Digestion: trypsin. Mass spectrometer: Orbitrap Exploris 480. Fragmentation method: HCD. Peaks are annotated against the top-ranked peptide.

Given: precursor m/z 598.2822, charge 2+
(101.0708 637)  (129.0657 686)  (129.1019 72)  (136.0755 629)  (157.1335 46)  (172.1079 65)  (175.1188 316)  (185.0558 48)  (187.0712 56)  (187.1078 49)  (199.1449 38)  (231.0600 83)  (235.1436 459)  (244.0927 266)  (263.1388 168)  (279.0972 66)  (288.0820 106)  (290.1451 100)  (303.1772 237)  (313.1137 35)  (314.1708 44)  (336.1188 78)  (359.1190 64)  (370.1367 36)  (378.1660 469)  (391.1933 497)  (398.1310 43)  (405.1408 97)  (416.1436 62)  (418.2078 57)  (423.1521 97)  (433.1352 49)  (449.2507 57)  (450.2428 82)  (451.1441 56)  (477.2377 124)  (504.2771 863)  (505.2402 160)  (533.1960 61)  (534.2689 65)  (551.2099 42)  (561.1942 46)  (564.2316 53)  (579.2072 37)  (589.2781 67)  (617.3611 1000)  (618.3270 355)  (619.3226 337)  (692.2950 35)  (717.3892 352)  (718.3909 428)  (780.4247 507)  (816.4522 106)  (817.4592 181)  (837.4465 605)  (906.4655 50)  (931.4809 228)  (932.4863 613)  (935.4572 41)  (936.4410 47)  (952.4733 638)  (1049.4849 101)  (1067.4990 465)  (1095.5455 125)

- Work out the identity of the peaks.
  a2 = 101.0708, b2 = 129.0657, Y immonium = 136.0755, y1 = 175.1188, internal AD = 187.0712, internal DN(+0.98) = 231.0600, b3 = 244.0927, internal DN(+0.98)G = 288.0820, y2 = 290.1451, internal N(+0.98)GY = 336.1188, b4 = 359.1190, y3 = 391.1933, b5-H2O = 398.1310, b5 = 416.1436, internal DN(+0.98)GY = 451.1441, y4 = 504.2771, a6 = 551.2099, b6-H2O = 561.1942, b6 = 579.2072, precursor-H2O++ = 589.2781, y5 = 617.3611, b7 = 692.2950, y6 = 780.4247, y7 = 837.4465, y8 = 952.4733, y9-H2O = 1049.4849, y9 = 1067.4990

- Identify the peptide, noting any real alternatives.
  GADN(+0.98)GYLLTDR
Match confidence: 0.99

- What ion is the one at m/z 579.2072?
  m/z 579.2072 is b6: the first 6 residues (GADNGY), charge 1+.

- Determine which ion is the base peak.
  Peak at m/z 617.3611, assigned y5: the last 5 residues (LLTDR), charge 1+.

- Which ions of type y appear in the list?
  y1, y2, y3, y4, y5, y6, y7, y8 and y9.

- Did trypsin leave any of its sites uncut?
  No.